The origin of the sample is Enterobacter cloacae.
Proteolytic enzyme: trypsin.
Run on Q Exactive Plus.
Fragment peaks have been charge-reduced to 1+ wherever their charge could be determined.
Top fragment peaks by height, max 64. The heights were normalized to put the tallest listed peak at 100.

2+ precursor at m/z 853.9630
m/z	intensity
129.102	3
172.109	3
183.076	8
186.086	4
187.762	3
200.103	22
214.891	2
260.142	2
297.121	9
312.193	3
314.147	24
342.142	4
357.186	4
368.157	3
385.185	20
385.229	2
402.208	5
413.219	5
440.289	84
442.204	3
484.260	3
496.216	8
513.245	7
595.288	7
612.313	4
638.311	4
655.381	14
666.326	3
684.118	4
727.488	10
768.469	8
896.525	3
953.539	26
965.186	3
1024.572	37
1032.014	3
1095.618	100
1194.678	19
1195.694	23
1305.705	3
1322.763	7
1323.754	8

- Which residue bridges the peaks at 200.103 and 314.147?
  A gap of 114.044 fits asparagine (N), residue mass 114.043.

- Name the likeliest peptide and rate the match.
  AQNAQVAAGQLGGTPPVK, probability 99%

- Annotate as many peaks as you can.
  129.102 = y1-18 | 172.109 = a2 | 183.076 = b2-17 | 186.086 = internal NA | 200.103 = b2 | 297.121 = b3-17 | 314.147 = b3 | 368.157 = b4-17 | 385.185 = b4 | 413.219 = internal NAQV | 440.289 = y4 | 442.204 = internal QNAQ | 496.216 = b5-17 | 513.245 = b5 | 595.288 = b6-17 | 612.313 = b6 | 655.381 = y7 | 666.326 = b7-17 | 768.469 = y8 | 896.525 = y9 | 953.539 = y10 | 1024.572 = y11 | 1095.618 = y12 | 1194.678 = y13 | 1305.705 = y14-17 | 1322.763 = y14

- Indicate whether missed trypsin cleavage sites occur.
  No missed sites.

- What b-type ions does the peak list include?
  b2, b3, b4, b5 and b6.

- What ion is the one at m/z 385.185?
  It is b4 at m/z 385.185: the first 4 residues (AQNA), charge 1+.

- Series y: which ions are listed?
  y4, y7, y8, y9, y10, y11, y12, y13 and y14.